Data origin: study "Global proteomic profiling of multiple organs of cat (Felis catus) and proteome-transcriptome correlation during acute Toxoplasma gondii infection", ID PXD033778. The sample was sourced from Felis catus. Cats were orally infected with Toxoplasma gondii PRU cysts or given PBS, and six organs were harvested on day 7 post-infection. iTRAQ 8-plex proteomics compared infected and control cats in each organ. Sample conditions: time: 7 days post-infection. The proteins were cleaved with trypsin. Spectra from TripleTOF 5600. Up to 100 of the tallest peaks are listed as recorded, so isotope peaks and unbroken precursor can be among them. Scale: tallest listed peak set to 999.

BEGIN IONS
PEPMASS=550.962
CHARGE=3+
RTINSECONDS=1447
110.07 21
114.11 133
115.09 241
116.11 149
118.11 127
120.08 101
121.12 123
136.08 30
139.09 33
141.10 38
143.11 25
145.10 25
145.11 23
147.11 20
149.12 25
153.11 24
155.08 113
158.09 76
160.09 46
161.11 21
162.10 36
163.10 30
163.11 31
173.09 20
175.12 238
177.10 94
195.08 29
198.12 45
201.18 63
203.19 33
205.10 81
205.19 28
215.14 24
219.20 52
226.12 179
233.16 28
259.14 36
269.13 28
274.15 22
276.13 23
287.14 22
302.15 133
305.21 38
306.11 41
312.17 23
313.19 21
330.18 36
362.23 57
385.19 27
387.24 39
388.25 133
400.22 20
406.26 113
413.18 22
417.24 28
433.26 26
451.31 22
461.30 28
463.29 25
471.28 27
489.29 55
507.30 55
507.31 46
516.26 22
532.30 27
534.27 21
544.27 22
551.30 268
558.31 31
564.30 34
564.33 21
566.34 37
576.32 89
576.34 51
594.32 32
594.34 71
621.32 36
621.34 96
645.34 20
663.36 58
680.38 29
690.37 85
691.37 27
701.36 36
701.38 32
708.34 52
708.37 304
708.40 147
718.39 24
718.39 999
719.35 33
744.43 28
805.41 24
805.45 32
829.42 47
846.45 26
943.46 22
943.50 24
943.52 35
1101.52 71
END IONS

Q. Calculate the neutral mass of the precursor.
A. 1649.864 Da, which is the difference m/z − 1.00728 multiplied by 3.

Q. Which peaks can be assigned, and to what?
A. 175.12 -> y1, 417.24 -> y3, 621.34 -> y5, 718.39 -> y6, 846.45 -> y7, 943.50 -> y8, 406.26 -> b1, 507.31 -> b2, 594.34 -> b3, 708.37 -> b4, 805.45 -> b5, 158.09 -> y1-NH3, 287.14 -> y2-NH3, 400.22 -> y3-NH3, 701.36 -> y6-NH3, 829.42 -> y7-NH3, 489.29 -> b2-H2O, 576.32 -> b3-H2O, 690.37 -> b4-H2O, 691.37 -> b4-NH3, 566.34 -> a3, 305.21 -> tag ion, 114.11 -> reporter ion, 116.11 -> reporter ion, 118.11 -> reporter ion, 121.12 -> reporter ion

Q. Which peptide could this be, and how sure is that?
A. [iTRAQ8plex]-TTSNPQPGFLER
Confidence in the match: almost certain, 99%
Other contenders: none close

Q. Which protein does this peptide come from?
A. Transmembrane protein 43 (TMEM43, A0ABI7XBY5), residues 17 to 28.

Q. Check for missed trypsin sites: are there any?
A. Zero.

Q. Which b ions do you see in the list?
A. b1, b2, b3, b4 and b5.

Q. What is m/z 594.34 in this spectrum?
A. The ion b3 gives the peak at m/z 594.34; it corresponds to the first 3 residues (TTS), charge 1+.